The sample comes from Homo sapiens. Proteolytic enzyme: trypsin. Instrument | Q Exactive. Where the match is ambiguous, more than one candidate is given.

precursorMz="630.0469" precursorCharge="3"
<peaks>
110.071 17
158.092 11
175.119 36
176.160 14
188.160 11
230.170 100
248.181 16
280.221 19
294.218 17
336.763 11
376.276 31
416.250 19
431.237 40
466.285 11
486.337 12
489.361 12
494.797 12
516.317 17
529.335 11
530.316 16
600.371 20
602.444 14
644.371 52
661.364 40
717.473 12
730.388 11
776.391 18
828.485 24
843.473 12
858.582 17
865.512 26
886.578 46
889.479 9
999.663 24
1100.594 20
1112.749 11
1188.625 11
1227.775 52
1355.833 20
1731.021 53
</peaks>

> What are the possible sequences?
1. (tmt)-K(tmt)IGELLDQASVTR, probability 0.99

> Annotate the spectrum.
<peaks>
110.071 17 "?"
158.092 11 "y1-NH3"
175.119 36 "y1"
176.160 14 "?"
188.160 11 "?"
230.170 100 "whole tag"
248.181 16 "?"
280.221 19 "?"
294.218 17 "b1++"
336.763 11 "?"
376.276 31 "?"
416.250 19 "?"
431.237 40 "?"
466.285 11 "?"
486.337 12 "?"
489.361 12 "?"
494.797 12 "?"
516.317 17 "?"
529.335 11 "?"
530.316 16 "?"
600.371 20 "?"
602.444 14 "?"
644.371 52 "?"
661.364 40 "y6"
717.473 12 "?"
730.388 11 "?"
776.391 18 "y7"
828.485 24 "?"
843.473 12 "?"
858.582 17 "a4"
865.512 26 "?"
886.578 46 "b4"
889.479 9 "y8"
999.663 24 "b5"
1100.594 20 "?"
1112.749 11 "b6"
1188.625 11 "y11"
1227.775 52 "b7"
1355.833 20 "b8"
1731.021 53 "?"
</peaks>

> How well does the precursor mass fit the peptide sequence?
Calculated m/z: 630.0471; error: -0.3 ppm.

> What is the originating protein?
ADP-ribosylhydrolase ARH3 (ADPRS, Q9NX46), residues 248 to 260.

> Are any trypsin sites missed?
Yes; the enzyme missed 1, after K1.